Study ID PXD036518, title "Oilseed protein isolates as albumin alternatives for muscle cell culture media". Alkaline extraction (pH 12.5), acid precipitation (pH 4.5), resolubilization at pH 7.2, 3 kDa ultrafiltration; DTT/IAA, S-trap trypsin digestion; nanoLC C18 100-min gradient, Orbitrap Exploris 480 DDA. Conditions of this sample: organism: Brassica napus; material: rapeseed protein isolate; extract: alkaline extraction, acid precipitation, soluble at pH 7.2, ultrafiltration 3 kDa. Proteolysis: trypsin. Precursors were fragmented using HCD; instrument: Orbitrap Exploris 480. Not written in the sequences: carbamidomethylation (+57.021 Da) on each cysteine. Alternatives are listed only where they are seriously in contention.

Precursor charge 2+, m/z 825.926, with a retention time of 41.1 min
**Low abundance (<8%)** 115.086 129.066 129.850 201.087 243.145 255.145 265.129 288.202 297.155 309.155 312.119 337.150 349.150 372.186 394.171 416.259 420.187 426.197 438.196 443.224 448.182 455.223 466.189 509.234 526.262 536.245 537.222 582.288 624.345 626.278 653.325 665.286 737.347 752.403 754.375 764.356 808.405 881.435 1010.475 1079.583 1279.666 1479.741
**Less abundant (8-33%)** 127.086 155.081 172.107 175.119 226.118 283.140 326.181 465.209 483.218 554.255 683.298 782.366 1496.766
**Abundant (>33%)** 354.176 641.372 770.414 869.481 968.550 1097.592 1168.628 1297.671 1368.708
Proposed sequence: GPQAEAEVVEPQQIR
Est. probability: 99%
Molecular formula: C70H115N21O25
Monoisotopic mass: 1649.8373 Da
Neutral mass: 1649.837 Da
Stretches of unproven order: G1-P2, P11-Q12
Assignments:
- y(1), 175.119
- y(2), 288.202
- y(3), 416.259
- y(5), 641.372
- y(6), 770.414
- y(7), 869.481
- y(8), 968.550
- y(9), 1097.592
- y(10), 1168.628
- y(11), 1297.671
- y(12), 1368.708
- y(13), 1496.766
- b(2), 155.081
- b(3), 283.140
- b(4), 354.176
- b(5), 483.218
- b(6), 554.255
- b(7), 683.298
- b(8), 782.366
- b(9), 881.435
- b(10), 1010.475
- y(5)-NH3, 624.345
- y(6)-H2O, 752.403
- y(9)-H2O, 1079.583
- y(11)-H2O, 1279.666
- y(13)-NH3, 1479.741
- b(3)-H2O, 265.129
- b(4)-NH3, 337.150
- b(5)-H2O, 465.209
- b(5)-NH3, 466.189
- b(6)-H2O, 536.245
- b(7)-H2O, 665.286
- b(8)-H2O, 764.356
- a(2), 127.086
- a(3), 255.145
- a(4), 326.181
- a(5), 455.223
- a(6), 526.262
- a(8), 754.375
- internal AE, 201.087
- internal PQ, 226.118
- internal PQA, 297.155
- internal PQAE, 426.197
- internal PQAEAE, 626.278